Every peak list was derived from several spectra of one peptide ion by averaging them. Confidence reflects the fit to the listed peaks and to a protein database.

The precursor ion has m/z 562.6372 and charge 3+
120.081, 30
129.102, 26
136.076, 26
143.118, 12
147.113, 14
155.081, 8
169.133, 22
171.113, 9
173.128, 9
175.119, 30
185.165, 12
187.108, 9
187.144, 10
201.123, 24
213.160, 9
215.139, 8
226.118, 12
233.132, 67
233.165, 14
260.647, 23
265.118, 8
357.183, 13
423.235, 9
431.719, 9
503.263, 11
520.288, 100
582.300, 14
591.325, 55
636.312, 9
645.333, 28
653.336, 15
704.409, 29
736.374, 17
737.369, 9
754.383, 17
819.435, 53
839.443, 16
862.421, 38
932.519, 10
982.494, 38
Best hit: KNNPQATIDIAPTFR
Assignment confidence: 99%
Lower-ranked matches: n/a
Mods: none | Cleavages seen: 9 of 14
Peaks accounted for:
175.119 → y1
423.235 → y3
520.288 → y4
260.647 → y4++
591.325 → y5
704.409 → y6
819.435 → y7
932.519 → y8
582.300 → b5
653.336 → b6
754.383 → b7
982.494 → b9
503.263 → y4-NH3
226.118 → b2-NH3
636.312 → b6-NH3
736.374 → b7-H2O
187.144 → int. TI-CO
215.139 → int. TI
120.081 → Imm-F
737.369 → b7-H2O 13C

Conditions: The sample material stems from Escherichia coli. Fragmentation by HCD.